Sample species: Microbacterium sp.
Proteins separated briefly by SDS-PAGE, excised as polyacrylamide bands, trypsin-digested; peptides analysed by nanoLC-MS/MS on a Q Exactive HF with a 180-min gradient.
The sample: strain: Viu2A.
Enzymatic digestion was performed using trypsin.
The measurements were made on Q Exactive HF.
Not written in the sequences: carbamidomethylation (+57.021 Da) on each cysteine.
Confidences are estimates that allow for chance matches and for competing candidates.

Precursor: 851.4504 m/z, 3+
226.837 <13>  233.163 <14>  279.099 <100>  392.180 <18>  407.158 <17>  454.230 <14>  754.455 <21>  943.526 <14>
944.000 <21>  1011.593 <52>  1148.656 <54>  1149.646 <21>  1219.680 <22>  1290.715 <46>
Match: YDLFGAPAVADAAAAHGVTPAQAVLR [probable, 90%]
Modifications: none
Molecular formula: C115H178N32O34
Theoretical neutral mass: 2551.3183 Da
Mass error: +4.3 ppm
Bond coverage: 8 of 25
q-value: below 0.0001
Neutral mass: 2551.329 Da
Peaks accounted for: 279.099 b2; 1148.656 y11; 1011.593 y10; 1290.715 y13; 1219.680 y12; 754.455 y7; 392.180 b3; 454.230 int(PAVAD); 943.526 y20²⁺